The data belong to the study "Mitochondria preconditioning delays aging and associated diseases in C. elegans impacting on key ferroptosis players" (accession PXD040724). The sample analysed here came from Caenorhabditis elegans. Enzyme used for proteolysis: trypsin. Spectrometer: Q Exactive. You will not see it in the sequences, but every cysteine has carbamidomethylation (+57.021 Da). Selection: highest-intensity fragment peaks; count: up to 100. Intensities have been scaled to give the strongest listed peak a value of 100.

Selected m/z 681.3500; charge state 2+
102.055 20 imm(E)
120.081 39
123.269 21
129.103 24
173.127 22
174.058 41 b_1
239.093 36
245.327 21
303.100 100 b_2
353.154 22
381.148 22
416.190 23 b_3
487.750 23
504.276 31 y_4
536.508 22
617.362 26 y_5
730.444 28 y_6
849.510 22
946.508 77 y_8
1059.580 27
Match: (ac)-MELSELIEVTR (confidence 0.99)
Modified residues: acetylation on the N-terminus
Formula: C58H100N14O21S
Theoretical neutral mass: 1360.6908 Da
Error: -3.9 ppm
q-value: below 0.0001
Protein's organism: Caenorhabditis elegans
Measured neutral mass: 1360.685 Da
Order taken from the database: S4-E5, E8-R11